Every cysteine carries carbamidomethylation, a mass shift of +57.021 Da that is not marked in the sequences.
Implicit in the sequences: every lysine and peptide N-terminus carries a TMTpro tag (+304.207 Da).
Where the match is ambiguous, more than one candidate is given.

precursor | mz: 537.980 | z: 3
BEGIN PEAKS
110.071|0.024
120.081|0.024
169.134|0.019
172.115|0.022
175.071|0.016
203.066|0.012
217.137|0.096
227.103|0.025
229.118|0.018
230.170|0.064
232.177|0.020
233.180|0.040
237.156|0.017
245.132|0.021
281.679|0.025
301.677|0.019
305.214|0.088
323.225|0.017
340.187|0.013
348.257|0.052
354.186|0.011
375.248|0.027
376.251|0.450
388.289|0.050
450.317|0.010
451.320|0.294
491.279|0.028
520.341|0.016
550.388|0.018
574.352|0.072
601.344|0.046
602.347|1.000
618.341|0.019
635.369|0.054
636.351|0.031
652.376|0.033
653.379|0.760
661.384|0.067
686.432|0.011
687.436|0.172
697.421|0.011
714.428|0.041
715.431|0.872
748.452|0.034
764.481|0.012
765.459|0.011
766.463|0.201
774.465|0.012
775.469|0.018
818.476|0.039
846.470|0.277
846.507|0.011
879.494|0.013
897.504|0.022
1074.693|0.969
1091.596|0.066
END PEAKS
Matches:
#1 APEIMLN[Deamidated]SK [0.99]
Theoretical neutral mass: 1610.9199 Da
Share of listed intensity explained: 73%
Backbone bonds with an ion: 6 of 8
Neutral mass: 1610.918 Da
Order not fixed by the main ion series: P2-E3, N7-S8
Peak labels:
- 175.071: int. N[Deamidated]S-CO
- 203.066: int. N[Deamidated]S
- 217.137: int. IM-CO
- 227.103: int. PE
- 229.118: int. LN[Deamidated]
- 245.132: int. IM
- 305.214: whole tag
- 340.187: int. PEI
- 348.257: a1+
- 376.251: b1+
- 451.320: y1+
- 520.341: y2-H2O+
- 574.352: a3+
- 602.347: b3+
- 635.369: y3-H2O+
- 636.351: y3-NH3+
- 653.379: y3+
- 687.436: a4+
- 697.421: b4-H2O+
- 715.431: b4+
- 748.452: y4-H2O+
- 766.463: y4+
- 818.476: a5+
- 846.470: b5+
- 879.494: y5-H2O+
- 897.504: y5+

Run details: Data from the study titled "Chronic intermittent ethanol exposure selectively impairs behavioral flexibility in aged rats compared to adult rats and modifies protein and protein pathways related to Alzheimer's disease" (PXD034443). This sample is of Rattus norvegicus origin. Sample details: material: hippocampus; time: aged (70 weeks old at start); tmt mix: ethanol gavage and water gavage rats; fraction: 1. Protease for the digest: trypsin. Instrument: Q Exactive HF.